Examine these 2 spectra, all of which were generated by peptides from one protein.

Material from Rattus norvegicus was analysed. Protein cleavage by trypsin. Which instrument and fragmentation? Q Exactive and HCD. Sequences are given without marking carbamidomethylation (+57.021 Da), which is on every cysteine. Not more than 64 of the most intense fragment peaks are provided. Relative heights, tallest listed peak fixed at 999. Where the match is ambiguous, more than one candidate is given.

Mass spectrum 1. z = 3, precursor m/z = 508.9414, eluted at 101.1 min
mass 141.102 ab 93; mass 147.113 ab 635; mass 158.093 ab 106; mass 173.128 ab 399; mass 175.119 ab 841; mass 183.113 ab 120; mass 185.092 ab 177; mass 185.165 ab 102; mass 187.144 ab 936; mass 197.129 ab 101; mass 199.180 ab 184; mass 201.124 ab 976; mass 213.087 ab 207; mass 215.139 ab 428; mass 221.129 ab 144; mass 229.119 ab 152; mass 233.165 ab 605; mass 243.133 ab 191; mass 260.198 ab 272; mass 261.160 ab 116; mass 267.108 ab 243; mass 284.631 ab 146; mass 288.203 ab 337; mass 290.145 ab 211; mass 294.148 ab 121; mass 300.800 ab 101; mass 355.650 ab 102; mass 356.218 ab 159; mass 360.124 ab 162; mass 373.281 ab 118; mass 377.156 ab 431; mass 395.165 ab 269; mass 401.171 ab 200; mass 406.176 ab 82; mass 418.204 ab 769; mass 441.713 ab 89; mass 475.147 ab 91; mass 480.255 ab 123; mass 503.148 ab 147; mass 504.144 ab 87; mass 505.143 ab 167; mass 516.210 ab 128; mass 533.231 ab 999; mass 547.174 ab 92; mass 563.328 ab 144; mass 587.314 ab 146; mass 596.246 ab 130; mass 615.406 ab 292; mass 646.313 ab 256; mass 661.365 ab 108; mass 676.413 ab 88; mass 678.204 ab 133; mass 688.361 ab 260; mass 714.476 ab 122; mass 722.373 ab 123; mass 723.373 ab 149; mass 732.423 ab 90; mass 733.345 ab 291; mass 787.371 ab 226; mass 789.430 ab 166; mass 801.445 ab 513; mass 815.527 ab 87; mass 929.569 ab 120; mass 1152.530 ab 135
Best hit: PDM[Oxidation]VHNTVLELIK
Certainty: confident, 99%
Runners-up: none close
Assignments: y1 (147.113) | a2 (185.092) | y3²⁺ (187.144) | b2 (213.087) | y2 (260.198) | b6²⁺ (355.650) | LEL internal (356.218) | b3 (360.124) | y3 (373.281) | b7²⁺ (406.176) | b5 (596.246) | y5 (615.406) | y6 (714.476) | y7 (815.527) | y8 (929.569) | b10 (1152.530)

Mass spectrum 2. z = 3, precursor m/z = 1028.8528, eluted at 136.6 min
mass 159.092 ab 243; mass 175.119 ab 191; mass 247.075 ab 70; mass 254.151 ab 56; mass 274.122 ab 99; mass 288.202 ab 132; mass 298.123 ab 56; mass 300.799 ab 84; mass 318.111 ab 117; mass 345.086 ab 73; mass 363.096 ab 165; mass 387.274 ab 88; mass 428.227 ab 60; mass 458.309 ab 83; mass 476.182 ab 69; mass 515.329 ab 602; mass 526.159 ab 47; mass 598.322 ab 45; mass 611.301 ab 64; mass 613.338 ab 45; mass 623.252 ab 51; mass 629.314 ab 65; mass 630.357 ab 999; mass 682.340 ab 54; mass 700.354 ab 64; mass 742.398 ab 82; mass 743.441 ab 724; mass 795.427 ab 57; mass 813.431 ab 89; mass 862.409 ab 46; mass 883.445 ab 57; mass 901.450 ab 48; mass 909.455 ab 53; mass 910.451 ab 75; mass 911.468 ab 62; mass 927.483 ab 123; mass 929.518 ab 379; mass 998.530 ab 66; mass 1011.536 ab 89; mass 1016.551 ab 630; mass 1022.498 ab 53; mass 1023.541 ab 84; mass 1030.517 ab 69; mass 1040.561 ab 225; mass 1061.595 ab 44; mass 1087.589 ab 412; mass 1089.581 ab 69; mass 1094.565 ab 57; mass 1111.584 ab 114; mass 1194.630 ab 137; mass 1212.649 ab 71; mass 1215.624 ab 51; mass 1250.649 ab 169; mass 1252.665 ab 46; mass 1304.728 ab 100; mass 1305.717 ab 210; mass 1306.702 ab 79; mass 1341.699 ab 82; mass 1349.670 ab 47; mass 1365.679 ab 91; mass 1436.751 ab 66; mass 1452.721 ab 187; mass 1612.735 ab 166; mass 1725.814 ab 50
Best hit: LGTVEELANLATFLCSDYASWIN[Deamidated]GAVIR
Certainty: confident, 99%
Runners-up: none close
Assignments: imm. W (159.092) | y1 (175.119) | b3-H2O (254.151) | LC internal (274.122) | y2 (288.202) | CSD-H2O internal (345.086) | CSD internal (363.096) | y3 (387.274) | y4 (458.309) | LCSD internal (476.182) | y5 (515.329) | CSDY internal (526.159) | b6-H2O (611.301) | y6-NH3 (613.338) | b6 (629.314) | y6 (630.357) | b7 (742.398) | y7 (743.441) | b8-H2O (795.427) | b8 (813.431) | b9-NH3 (910.451) | b9 (927.483) | y8 (929.518) | y9-H2O (998.530) | y9 (1016.551) | b10-NH3 (1023.541) | b10 (1040.561) | y10 (1087.589) | b11-NH3 (1094.565) | b12-H2O (1194.630) | b12 (1212.649) | y11 (1250.649) | b13-H2O (1341.699) | y12 (1365.679) | y13 (1452.721) | y14 (1612.735) | y15 (1725.814)

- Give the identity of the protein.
  2,4-dienoyl-CoA reductase [(3E)-enoyl-CoA-producing], mitochondrial (Decr1, Q64591).

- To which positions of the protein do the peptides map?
  PDMVHNTVLELIK (121-133), LGTVEELANLATFLCSDYASWINGAVIR (271-298).

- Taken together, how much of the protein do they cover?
  Residues covered: 41; residues in the protein: 335; coverage: 12%.